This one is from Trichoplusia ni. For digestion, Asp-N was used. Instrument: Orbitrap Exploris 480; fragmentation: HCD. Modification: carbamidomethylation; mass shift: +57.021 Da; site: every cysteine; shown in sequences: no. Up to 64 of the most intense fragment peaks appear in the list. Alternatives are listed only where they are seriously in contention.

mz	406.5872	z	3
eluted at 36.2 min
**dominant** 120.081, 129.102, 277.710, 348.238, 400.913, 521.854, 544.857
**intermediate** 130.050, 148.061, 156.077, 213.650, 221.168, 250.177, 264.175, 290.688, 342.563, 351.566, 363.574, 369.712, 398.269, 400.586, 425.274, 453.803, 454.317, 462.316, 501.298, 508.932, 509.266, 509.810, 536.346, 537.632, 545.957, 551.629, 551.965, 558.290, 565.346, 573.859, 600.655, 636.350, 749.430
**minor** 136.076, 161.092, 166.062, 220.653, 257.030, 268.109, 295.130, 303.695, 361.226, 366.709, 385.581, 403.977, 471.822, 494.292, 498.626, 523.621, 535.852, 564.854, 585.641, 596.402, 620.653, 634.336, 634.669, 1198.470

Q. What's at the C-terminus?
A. E = glutamate.

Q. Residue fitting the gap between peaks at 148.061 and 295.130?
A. A residue mass of 147.068, that of phenylalanine (F), matches the observed gap of 147.069.

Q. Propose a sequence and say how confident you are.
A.
1. AKRLIGRKFE - 99%

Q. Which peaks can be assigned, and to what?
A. 120.081 is imm(F), 130.050 is y1-H2O, 148.061 is y1, 295.130 is y2, 366.709 is y6-NH3²⁺, 398.269 is b7²⁺, 400.586 is parent-H2O³⁺, 400.913 is parent-NH3³⁺, 453.803 is b8-NH3²⁺, 462.316 is b8²⁺, 501.298 is y8-NH3²⁺, 509.810 is y8²⁺, 535.852 is b9²⁺, 564.854 is y9-H2O²⁺, 565.346 is y9-NH3²⁺, 573.859 is y9²⁺, 636.350 is y5, 749.430 is y6

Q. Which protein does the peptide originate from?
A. Heat shock 70 kDa protein cognate 4 (LOC113506423, A0A7E5WY23), residues 72 to 81; it is shared, with other genes numbering 2.

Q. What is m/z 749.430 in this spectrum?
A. m/z: 749.430 | Ion: y6 | Description: the last 6 residues (IGRKFE), charge 1+

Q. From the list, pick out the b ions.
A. b7, b8 and b9.